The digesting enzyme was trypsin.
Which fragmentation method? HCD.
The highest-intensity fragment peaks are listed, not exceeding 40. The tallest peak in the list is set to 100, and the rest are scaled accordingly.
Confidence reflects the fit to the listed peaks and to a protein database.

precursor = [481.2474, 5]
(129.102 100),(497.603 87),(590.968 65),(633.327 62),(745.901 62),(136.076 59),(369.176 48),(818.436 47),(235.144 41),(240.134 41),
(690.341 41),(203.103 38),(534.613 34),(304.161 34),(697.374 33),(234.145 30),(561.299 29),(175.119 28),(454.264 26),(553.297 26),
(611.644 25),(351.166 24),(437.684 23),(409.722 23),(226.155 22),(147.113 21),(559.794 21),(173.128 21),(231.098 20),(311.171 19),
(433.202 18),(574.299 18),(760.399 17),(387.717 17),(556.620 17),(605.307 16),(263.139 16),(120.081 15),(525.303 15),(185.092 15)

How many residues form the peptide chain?
20 residues in total.

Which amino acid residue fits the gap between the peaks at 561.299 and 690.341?
Observed 129.042, residue mass 129.043, matched to glutamate (E).

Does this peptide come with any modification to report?
Yes, list cyclisation to pyroglutamate on the N-terminus.

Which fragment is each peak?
[(175.119, "y(1) +R"), (304.161, "y(2) +E"), (433.202, "y(3) +E"), (561.299, "y(4) +K"), (690.341, "y(5) +E"), (818.436, "y(6) +K"), (409.722, "y(6)²⁺"), (559.794, "y(9)²⁺ +NSV"), (633.327, "y(10)²⁺ +F"), (697.374, "y(11)²⁺ +K"), (745.901, "y(12)²⁺ +P"), (497.603, "y(12)³⁺"), (574.299, "y(14)³⁺ +TE"), (240.134, "b(2) +[-17.0265]-QK"), (369.176, "b(3) +E"), (185.092, "b(3)²⁺"), (553.297, "b(5) +LA"), (351.166, "b(3)-H2O"), (525.303, "a(5)"), (203.103, "int(ET-CO)"), (226.155, "int(PK)"), (231.098, "int(ET)"), (120.081, "immonium F")]

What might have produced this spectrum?
[-17.0265]-QKELAETEPKFNSVKEKEER
Confidence in the match: high, 90%

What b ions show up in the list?
b2, b3 and b5.

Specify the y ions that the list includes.
y1, y2, y3, y4, y5, y6, y9, y10, y11, y12 and y14.

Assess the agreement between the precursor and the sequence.
From the calculated m/z, 481.2498, an error of -4.9 ppm follows.

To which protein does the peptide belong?
Structural maintenance of chromosomes protein 3 (SMC3, Q9UQE7), residues 341 to 360.